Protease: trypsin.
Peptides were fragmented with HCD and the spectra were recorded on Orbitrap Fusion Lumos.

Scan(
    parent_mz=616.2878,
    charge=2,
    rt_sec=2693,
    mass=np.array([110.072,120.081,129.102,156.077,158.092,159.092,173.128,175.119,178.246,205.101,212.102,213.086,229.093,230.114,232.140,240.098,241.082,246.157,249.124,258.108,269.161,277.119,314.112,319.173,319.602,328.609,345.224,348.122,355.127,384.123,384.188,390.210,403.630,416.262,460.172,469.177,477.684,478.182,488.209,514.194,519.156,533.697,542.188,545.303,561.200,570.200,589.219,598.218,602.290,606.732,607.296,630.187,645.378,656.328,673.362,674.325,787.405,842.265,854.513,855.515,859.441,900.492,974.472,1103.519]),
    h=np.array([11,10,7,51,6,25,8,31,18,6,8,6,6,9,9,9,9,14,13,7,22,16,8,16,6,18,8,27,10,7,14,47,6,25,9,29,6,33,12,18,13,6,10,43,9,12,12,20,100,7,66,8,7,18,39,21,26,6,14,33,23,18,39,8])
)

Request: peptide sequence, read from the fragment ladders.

Precursor m/z 616.2878, charge 2+, neutral mass 1230.561 Da.

For the y series, read from the C-terminus and start from water plus a proton (19.018):
y1 175.119: +156.101 = R
y2 246.157: +71.038 = A
y3 345.224: +99.067 = V
y4 416.262: +71.038 = A
y5 545.303: +129.041 = E
y6 673.362: +128.059 = Q
y7 859.441: +186.079 = W
y8 974.472: +115.031 = D
y9 1103.519: +129.047 = E
Step from the final y ion to the whole peptide (MH+): 128.05 = Q

Result: QEDWQEAVAR, 1230.563 Da (calculated).

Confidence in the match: secure
Labelled peaks:
- 158.09: y1-NH3+
- 159.09: imm W
- 175.12: y1+
- 230.11: a2+
- 240.10: b2-H2O+
- 241.08: b2-NH3+
- 246.16: y2+
- 258.11: b2+
- 345.22: y3+
- 355.13: b3-H2O+
- 416.26: y4+
- 542.19: b4-NH3+
- 545.30: y5+
- 673.36: y6+
- 859.44: y7+
- 974.47: y8+
- 1103.52: y9+